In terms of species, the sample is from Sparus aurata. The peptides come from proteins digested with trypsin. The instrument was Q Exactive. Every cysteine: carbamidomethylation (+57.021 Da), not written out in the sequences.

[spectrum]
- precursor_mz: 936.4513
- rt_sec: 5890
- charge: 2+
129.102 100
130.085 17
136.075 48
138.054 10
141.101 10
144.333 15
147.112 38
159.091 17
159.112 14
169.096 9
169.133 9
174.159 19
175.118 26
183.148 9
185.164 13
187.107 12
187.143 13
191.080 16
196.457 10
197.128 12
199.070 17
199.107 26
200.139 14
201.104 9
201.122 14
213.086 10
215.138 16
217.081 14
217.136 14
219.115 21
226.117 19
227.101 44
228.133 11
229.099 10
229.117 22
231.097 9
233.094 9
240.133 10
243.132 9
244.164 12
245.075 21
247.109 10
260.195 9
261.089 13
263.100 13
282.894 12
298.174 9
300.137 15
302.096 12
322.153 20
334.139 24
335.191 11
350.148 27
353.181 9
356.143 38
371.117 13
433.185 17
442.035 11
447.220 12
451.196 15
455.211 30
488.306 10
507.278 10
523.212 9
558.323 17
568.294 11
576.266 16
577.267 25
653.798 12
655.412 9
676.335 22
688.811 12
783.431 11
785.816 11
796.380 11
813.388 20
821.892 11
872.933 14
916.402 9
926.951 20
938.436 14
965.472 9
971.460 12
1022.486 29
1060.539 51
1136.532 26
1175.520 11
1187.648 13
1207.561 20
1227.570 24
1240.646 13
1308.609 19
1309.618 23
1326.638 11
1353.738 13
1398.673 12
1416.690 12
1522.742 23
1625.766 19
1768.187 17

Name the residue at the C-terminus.
That is lysine (K).

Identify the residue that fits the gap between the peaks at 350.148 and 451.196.
The gap is 101.048, which matches threonine (T), residue mass 101.048.

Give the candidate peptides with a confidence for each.
YWTLTANGGLQCTASTK (firm)

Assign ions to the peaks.
* 129.102 = y1-H2O
* 130.085 = y1-NH3
* 136.075 = Y immonium
* 147.112 = y1
* 159.091 = W immonium
* 228.133 = internal GGL
* 322.153 = a2
* 335.191 = y3
* 350.148 = b2
* 433.185 = b3-H2O
* 451.196 = b3
* 507.278 = y5
* 965.472 = y9
* 1022.486 = y10
* 1136.532 = y11
* 1207.561 = y12
* 1308.609 = y13
* 1309.618 = y13 13C
* 1522.742 = y15